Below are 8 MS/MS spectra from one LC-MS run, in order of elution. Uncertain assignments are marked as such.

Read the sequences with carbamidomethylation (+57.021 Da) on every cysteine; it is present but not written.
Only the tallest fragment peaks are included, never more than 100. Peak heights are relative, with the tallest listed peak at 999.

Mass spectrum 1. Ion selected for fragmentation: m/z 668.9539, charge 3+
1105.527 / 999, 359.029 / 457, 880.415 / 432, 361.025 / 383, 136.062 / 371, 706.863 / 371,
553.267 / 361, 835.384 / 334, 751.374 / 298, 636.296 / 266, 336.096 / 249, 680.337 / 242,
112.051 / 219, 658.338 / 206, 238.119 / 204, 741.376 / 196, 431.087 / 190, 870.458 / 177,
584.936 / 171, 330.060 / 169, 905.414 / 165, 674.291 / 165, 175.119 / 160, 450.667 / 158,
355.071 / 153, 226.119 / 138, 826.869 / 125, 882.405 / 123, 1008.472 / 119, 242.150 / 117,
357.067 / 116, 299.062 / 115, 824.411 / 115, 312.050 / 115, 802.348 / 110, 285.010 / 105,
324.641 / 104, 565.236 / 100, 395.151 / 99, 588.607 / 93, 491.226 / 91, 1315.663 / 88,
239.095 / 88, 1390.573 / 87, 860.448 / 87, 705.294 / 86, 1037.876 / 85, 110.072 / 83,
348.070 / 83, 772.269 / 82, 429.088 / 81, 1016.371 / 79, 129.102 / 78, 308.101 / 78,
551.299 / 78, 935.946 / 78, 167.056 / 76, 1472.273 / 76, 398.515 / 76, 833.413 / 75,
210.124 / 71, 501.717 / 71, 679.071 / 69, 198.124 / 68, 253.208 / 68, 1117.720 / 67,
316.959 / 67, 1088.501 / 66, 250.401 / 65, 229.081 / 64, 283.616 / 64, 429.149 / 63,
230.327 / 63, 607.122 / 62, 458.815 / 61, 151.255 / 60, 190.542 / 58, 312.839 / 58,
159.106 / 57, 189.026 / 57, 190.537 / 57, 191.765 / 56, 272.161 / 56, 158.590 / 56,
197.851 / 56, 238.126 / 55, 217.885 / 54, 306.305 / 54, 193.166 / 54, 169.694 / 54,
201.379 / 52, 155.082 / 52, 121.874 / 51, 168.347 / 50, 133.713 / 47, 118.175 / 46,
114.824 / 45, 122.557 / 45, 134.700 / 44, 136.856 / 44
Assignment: PGT[Phospho]PSDHQPQEATQFER, probability 99%
Source protein: GRB10-interacting GYF protein 2 (Gigyf2, Q6Y7W8)
Matched peaks: 110.072 imm H, 155.082 b2, 175.119 y1, 226.119 y3^2, 238.119 b3-H3PO4, 308.101 a3, 336.096 b3, 450.667 b8^2, 553.267 y9^2, 565.236 internal-PSDHQ, 636.296 precursor-H3PO4^3, 674.291 b7-H3PO4, 680.337 y5, 751.374 y6, 772.269 b7, 802.348 b8-H3PO4, 826.869 y14-NH3^2, 835.384 y14^2, 880.415 y7, 905.414 y16-H3PO4^2, 1008.472 y8, 1088.501 y9-NH3, 1105.527 y9

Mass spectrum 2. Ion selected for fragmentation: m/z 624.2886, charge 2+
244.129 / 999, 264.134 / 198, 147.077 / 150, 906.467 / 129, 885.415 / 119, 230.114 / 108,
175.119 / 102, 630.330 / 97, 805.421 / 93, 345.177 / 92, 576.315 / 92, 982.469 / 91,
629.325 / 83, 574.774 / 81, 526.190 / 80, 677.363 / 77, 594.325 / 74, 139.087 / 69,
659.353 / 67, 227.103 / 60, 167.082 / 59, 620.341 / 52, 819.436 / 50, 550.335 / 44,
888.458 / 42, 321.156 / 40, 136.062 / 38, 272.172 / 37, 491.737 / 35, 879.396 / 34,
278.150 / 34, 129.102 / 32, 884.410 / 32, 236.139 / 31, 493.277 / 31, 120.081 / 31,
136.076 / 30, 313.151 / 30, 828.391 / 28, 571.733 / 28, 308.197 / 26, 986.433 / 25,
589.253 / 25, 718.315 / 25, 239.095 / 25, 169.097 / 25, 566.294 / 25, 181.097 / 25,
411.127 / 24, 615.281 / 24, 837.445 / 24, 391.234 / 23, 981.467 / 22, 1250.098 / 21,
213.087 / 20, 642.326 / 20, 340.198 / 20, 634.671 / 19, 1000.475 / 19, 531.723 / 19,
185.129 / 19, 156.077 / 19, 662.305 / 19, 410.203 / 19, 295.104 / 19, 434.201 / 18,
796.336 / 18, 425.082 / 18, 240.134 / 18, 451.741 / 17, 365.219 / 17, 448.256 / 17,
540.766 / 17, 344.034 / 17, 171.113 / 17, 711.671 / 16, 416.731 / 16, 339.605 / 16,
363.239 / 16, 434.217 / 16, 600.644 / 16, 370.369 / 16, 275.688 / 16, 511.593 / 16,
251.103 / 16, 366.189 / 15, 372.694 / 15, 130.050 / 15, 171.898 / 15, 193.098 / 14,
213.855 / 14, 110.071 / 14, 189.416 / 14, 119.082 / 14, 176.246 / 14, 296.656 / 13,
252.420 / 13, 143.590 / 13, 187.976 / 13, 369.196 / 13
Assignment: TQT[Phospho]PPLGQTPQ, probability 99%
Source protein: Eukaryotic translation initiation factor 4 gamma 2 (Eif4g2, Q62448)
Matched peaks: 130.050 y1-NH3, 147.077 y1, 171.113 internal-LG, 213.087 b2-NH3, 227.103 y2-NH3, 230.114 b2, 244.129 y2, 308.197 internal-PPL, 313.151 b3-H3PO4, 345.177 y3, 365.219 internal-PPLG, 410.203 b4-H3PO4, 411.127 b3, 493.277 internal-PPLGQ, 594.325 internal-PPLGQT, 615.281 precursor-H2O^2, 620.341 b6-H3PO4, 677.363 b7-H3PO4, 718.315 b6, 805.421 b8-H3PO4, 819.436 y8-H2O, 837.445 y8, 906.467 b9-H3PO4, 986.433 b9-H2O

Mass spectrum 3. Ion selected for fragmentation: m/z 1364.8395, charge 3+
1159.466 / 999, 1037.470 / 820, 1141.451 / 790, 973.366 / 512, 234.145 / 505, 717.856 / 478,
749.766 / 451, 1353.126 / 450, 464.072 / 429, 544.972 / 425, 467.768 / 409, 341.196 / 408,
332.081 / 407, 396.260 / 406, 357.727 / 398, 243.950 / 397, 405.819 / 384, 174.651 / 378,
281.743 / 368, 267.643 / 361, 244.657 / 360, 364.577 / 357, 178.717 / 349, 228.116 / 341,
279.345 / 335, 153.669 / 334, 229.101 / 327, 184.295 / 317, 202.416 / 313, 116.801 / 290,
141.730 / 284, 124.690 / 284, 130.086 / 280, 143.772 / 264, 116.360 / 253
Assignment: HFSEDNNESVPMECDS[Phospho]FCSDQNESEVESSANTDSK selected as M+1, probability 15% or HFSEDNNESVPMECDSFCS[Phospho]DQNESEVESSANTDSK selected as M+1, probability 15% or HFSEDNNESVPMECDSFCSDQNES[Phospho]EVESSANTDSK selected as M+1, probability 10% or HFSEDNNESVPMECDS[Phospho]FCSDQN[Deamidated]ESEVESSANTDSK, probability 5%
Matched peaks under the best match: 130.086 y1-NH3, 234.145 y2, 973.366 b8, 1037.470 y10, 1141.451 b10-H2O, 1159.466 b10

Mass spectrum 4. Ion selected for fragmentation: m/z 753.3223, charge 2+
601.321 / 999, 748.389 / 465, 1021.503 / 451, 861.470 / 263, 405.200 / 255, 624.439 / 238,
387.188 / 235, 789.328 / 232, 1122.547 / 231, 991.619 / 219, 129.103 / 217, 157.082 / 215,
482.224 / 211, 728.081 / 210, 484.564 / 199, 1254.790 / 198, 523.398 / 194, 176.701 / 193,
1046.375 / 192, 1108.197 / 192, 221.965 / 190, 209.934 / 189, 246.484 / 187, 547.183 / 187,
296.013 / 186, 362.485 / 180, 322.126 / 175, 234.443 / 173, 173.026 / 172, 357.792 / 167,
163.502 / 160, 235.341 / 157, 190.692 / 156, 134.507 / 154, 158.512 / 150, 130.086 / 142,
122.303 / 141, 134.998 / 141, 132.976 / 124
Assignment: DS[Phospho]TTCLFPVEEK, probability 80% or DST[Phospho]TCLFPVEEK, probability 10%
Source protein: Glutamine--fructose-6-phosphate aminotransferase [isomerizing] 1 (Gfpt1, P47856)
Matched peaks under the best match: 129.103 y1-H2O, 130.086 y1-NH3, 387.188 y3-H2O, 405.200 y3, 547.183 b5-H3PO4, 601.321 y5, 748.389 y6, 861.470 y7, 1021.503 y8, 1122.547 y9

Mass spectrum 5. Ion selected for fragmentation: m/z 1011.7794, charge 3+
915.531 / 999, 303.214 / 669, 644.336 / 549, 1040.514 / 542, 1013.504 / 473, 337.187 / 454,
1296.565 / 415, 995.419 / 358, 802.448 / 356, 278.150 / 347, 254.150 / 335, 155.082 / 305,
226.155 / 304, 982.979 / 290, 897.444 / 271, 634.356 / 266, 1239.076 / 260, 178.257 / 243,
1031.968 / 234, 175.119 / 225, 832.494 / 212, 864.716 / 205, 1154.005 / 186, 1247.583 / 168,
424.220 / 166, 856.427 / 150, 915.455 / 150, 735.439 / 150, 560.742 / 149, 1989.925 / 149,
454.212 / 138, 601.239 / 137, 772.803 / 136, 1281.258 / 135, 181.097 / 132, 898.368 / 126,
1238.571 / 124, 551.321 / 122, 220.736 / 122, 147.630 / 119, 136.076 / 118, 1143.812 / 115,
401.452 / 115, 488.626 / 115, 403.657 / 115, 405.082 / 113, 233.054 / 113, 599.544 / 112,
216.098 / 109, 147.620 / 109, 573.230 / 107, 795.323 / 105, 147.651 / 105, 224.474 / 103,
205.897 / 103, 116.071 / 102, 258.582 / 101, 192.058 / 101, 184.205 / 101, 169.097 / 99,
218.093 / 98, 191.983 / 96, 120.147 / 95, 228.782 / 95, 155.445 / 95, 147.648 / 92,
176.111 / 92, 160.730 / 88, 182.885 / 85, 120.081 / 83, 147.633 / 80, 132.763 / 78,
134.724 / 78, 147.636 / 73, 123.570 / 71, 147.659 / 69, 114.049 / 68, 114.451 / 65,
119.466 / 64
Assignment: PGVTSPTSDEPPMQASQSQLPSS[Phospho]PEDKR, probability 80% or PGVTSPTSDEPPMQASQSQLPS[Phospho]SPEDKR, probability 10%
Source protein: Eukaryotic translation initiation factor 4E-binding protein 1 (Eif4ebp1, Q60876)
Matched peaks under the best match: 155.082 b2, 175.119 y1, 226.155 a3, 254.150 b3, 303.214 y2, 337.187 b4-H2O, 424.220 b5-H2O, 454.212 internal-PPMQ, 644.336 y5, 897.444 y8-H3PO4, 898.368 y7, 982.979 y18-H3PO4^2, 995.419 y8, 1031.968 y18^2, 1154.005 y20^2, 1247.583 y23-H3PO4^2

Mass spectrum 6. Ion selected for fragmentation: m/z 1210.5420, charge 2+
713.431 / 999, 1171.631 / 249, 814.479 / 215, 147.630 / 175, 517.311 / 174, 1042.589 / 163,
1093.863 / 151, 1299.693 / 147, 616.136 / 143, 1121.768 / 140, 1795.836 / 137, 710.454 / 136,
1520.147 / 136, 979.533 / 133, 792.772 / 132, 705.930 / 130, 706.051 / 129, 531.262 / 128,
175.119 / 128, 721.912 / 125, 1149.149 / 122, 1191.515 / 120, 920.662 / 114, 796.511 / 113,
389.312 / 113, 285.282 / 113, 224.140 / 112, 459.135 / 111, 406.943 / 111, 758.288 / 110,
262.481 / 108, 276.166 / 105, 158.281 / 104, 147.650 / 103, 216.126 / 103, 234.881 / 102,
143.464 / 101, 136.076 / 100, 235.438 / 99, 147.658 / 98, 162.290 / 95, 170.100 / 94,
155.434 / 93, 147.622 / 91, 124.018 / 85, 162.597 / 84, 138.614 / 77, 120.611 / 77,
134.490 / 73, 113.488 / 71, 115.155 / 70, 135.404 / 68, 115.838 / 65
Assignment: SSSLGS[Phospho]YDDEQEDLTPVQLTR, probability 25% or S[Phospho]SSLGSYDDEQEDLTPVQLTR, probability 25% or SSS[Phospho]LGSYDDEQEDLTPVQLTR, probability 15% or SS[Phospho]SLGSYDDEQEDLTPVQLTR, probability 15%
Matched peaks under the best match: 136.076 imm Y, 175.119 y1, 276.166 y2, 517.311 y4, 713.431 y6, 814.479 y7, 1042.589 y9, 1171.631 y10, 1299.693 y11

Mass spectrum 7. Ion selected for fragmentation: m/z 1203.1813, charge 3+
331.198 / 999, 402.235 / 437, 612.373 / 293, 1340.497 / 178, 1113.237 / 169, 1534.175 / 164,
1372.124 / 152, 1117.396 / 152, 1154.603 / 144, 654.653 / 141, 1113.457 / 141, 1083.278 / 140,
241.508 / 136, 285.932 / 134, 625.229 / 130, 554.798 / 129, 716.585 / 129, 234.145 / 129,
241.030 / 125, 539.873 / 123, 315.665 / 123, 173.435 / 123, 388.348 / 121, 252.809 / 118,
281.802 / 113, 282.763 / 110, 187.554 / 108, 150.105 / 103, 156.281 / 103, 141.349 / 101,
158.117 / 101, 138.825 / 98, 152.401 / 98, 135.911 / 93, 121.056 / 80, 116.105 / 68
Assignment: YM[Oxidation]AENPTAGVVQEEEEDNLEYDS[Phospho]DGNPIAPSK, probability 50% or YM[Oxidation]AENPTAGVVQEEEEDNLEY[Phospho]DSDGNPIAPSK, probability 5%
Matched peaks under the best match: 234.145 y2, 331.198 y3, 402.235 y4, 612.373 y6, 625.229 b5

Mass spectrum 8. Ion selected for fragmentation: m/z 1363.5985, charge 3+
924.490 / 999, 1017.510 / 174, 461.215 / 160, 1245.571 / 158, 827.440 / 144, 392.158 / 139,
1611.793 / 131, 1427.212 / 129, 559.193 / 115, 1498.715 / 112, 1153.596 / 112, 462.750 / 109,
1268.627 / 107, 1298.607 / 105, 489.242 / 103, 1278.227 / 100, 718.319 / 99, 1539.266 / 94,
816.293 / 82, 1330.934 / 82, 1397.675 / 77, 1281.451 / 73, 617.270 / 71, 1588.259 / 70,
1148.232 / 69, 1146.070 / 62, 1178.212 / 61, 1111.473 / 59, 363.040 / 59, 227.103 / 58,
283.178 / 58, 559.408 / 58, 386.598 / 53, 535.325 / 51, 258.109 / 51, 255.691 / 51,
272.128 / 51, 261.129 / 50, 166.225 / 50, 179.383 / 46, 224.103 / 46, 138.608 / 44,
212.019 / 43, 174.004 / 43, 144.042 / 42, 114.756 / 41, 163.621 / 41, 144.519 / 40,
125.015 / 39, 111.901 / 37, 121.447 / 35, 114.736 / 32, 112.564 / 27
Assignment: GAEPS[Phospho]PGGT[Phospho]PQPSRPGS[Phospho]PTGPPEVITEDTQPPQLGQER, probability 65% or GAEPS[Phospho]PGGT[Phospho]PQPS[Phospho]RPGSPTGPPEVITEDTQPPQLGQER, probability 15% or GAEPS[Phospho]PGGT[Phospho]PQPSRPGSPT[Phospho]GPPEVITEDTQPPQLGQER, probability 5%
Source protein: B-cell CLL/lymphoma 7 protein family member C (Bcl7c, O08664)
Matched peaks under the best match: 227.103 internal-EP, 258.109 b3, 462.750 y8^2, 489.242 y4, 816.293 b9-H3PO4, 827.440 y7, 924.490 y8, 1017.510 y18^2, 1153.596 y10, 1268.627 y11, 1330.934 precursor-H3PO4^3, 1397.675 y12, 1498.715 y13, 1539.266 y29-H3PO4^2, 1588.259 y29^2, 1611.793 y14

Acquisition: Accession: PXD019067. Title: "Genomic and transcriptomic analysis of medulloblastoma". The sample material stems from Mus musculus. The study asks how loss of the nuclear-envelope phosphatase CTDNEP1 drives MYC-amplified medulloblastoma. Label-free phosphoproteomics compared primary cerebellar neural progenitor cells from Ctdnep1 conditional knockout mice with control mice to find candidate CTDNEP1 substrates. Experimental condition: material: cerebellar neural progenitor cells (primary culture); extract: phosphopeptides. The proteins were cleaved with trypsin. The mass spectrometer was LTQ Orbitrap Elite.